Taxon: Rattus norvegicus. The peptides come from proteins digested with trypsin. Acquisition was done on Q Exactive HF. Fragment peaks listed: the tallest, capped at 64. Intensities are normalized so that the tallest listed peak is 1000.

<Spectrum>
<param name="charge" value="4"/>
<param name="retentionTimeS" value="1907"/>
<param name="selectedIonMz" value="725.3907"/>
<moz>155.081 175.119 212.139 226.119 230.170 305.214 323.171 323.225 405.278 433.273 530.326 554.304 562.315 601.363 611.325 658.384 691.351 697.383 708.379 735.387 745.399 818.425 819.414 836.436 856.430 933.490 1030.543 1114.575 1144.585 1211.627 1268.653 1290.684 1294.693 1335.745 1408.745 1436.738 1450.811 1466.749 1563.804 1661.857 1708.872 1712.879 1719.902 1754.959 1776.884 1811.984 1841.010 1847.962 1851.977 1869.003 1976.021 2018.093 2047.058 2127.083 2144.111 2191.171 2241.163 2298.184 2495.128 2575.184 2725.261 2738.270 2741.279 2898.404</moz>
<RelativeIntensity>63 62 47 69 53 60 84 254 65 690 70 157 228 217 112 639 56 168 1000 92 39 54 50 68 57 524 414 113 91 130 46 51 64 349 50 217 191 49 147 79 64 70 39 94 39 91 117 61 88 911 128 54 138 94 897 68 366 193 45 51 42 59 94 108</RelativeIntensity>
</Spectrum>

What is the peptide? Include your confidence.
[+304.2071]-QPAGPPAQQRPPPQGGPPQPGPGPQR (99%)

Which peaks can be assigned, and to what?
{"y7": 708.379, "b16": 1869.003, "y21": 2144.111, "b1": 433.273, "b4": 658.384, "y9": 933.490, "y10": 1030.543, "y22": 2241.163, "b10": 1335.745, "b3": 601.363, "y23": 2298.184, "y5": 554.304, "y16": 1563.804, "y20": 2047.058, "y19": 1976.021, "a16": 1841.010, "y6": 611.325, "y21-NH3": 2127.083, "b14": 1754.959, "b15": 1811.984, "y12": 1144.585, "b16-NH3": 1851.977, "internal PPQ": 323.171, "b2": 530.326, "internal PQ": 226.119, "b19": 2191.171, "y8": 836.436, "a1": 405.278, "internal GP": 155.081, "y1": 175.119, "y18": 1847.962, "tag ion": 305.214, "y7-NH3": 691.351, "y8-NH3": 819.414, "y15": 1466.749, "y17": 1719.902}

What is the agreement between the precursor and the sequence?
m/z (calc) = 725.3906; error = +0.1 ppm.

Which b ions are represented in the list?
b1, b2, b3, b4, b10, b14, b15, b16 and b19.